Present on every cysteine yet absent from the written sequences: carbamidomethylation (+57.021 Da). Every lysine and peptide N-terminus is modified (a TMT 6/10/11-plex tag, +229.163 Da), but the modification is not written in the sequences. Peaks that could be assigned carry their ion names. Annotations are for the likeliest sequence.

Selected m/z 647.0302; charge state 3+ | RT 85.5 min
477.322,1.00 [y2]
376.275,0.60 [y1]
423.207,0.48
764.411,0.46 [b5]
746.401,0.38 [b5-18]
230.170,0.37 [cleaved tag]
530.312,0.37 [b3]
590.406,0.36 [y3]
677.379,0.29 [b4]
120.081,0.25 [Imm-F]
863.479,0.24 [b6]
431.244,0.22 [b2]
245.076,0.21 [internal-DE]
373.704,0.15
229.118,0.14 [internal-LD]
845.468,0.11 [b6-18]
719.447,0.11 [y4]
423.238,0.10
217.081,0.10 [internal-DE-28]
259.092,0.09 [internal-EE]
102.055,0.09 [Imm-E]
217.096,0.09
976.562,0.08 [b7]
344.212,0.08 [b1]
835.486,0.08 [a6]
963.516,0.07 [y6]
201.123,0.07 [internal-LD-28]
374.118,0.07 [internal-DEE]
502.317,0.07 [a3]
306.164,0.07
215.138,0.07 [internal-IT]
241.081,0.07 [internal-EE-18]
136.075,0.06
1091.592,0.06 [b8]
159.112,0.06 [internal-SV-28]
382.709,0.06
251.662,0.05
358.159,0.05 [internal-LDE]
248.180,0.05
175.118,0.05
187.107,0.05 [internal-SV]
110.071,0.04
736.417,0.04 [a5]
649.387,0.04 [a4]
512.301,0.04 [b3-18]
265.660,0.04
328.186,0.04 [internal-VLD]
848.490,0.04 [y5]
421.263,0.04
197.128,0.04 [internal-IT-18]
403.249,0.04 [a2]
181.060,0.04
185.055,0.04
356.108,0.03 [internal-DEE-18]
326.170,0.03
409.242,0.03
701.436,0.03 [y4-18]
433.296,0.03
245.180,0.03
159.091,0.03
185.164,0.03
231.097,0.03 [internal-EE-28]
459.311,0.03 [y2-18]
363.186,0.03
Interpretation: NSVFSVLDEEITK (prob. 99%)
PTMs: only the fixed ones
Formula: C81[13C]8H145N17[15N]2O28
Precursor mass error: -1.4 ppm
Backbone bonds with an ion: 12 of 12
From protein: Microtubule-actin cross-linking factor 1, isoforms 1/2/3/4 (Macf1, Q9QXZ0)

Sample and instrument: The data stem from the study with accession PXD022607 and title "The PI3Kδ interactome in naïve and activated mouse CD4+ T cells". Species sampled: Mus musculus. The sample: material: CD4+ T cell blasts; extract: streptavidin affinity purification; mixed: p110δ-AviTag vs control pull-down, unstimulated vs TCR-stimulated. Proteins were digested with trypsin. Fragment spectra were generated by HCD and measured on Q Exactive Plus.